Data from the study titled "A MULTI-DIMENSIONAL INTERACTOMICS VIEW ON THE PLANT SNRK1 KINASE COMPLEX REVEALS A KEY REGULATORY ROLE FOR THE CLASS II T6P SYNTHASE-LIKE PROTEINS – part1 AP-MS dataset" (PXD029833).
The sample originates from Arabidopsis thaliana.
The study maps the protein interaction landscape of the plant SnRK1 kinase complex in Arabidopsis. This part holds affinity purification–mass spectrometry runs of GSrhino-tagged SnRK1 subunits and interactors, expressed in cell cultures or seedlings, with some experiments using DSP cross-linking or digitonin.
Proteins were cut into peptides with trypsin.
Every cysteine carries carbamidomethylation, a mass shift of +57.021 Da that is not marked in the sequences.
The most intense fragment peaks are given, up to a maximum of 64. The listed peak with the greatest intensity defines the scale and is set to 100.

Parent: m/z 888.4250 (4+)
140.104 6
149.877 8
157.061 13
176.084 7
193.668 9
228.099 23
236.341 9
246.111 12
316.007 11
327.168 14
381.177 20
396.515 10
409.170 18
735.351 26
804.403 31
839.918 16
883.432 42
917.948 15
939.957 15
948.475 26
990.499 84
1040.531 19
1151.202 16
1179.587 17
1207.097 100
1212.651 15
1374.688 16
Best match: SSAYVDSPMSIGYNVTISAPHMHAMCLQLLEK
Certainty: fairly confident
Not ruled out: none close
PTMs: only the fixed ones; Formula: C154H244N40O48S4; Theoretical neutral mass: 3549.6765 Da; Precursor error: -1.6 ppm; Explained intensity: 63%; Bonds covered: 8 of 31; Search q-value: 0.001; Stretches of unproven order: S1-A3, V5-I11, G12-V15, P20-K32
Labelled peaks:
m/z 157.061: b2-18
m/z 228.099: b3-18
m/z 246.111: b3
m/z 381.177: a4
m/z 409.170: b4
m/z 804.403: y13^2
m/z 839.918: y14^2
m/z 883.432: y15^2
m/z 939.957: y16^2
m/z 990.499: y17^2
m/z 1207.097: y21^2